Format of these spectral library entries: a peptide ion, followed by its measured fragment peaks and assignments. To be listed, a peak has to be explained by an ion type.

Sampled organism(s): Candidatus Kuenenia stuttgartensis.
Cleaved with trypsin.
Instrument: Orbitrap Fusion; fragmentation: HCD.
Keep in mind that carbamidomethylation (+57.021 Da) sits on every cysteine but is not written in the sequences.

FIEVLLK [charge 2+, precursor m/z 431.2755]
* 120.082=100 "Imm-F"
* 129.103=11 "y1-H2O"
* 130.087=7 "y1-NH3"
* 147.114=16 "y1"
* 199.182=3 "internal LL-CO"
* 201.125=9 "internal EV-CO"
* 213.161=3 "internal VL"
* 227.177=3 "internal LL"
* 229.120=25 "internal EV"
* 233.166=63 "a2"
* 242.188=3 "y2-H2O"
* 243.135=8 "internal IE"
* 260.198=25 "y2"
* 261.161=8 "b2"
* 324.193=6 "internal IEV-H2O"
* 342.204=35 "internal IEV"
* 373.283=15 "y3"
* 390.204=3 "b3"
* 455.288=8 "internal IEVL"
* 472.352=9 "y4"
* 583.385=8 "y5-H2O"
* 601.395=41 "y5"
* 714.480=13 "y6"
Reliability: 99%

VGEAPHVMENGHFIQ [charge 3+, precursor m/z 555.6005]
* 120.081=50 "Imm-F"
* 129.103=71 "a2"
* 130.051=47 "y1-NH3"
* 147.077=100 "y1"
* 157.098=70 "b2"
* 258.110=31 "internal GEA"
* 260.162=60 "y2"
* 563.297=32 "a6"
* 591.292=62 "b6"
* 606.288=35 "y10++"
* 654.816=74 "y11++"
* 690.332=42 "y12++"
* 783.366=94 "y14++"
* 975.440=69 "y8"
* 1074.509=43 "y9"
Reliability: 99%

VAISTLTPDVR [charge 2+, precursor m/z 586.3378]
* 143.119=19 "a2"
* 171.114=36 "b2"
* 173.129=8 "internal IS-CO"
* 201.125=11 "internal IS"
* 272.162=10 "internal AIS"
* 274.189=54 "y2"
* 284.198=9 "b3"
* 392.224=11 "y7-H2O++"
* 486.270=22 "y4"
* 700.402=32 "y6"
* 801.451=38 "y7"
* 870.473=8 "y8-H2O"
* 888.483=100 "y8"
* 1001.568=23 "y9"
Reliability: 99%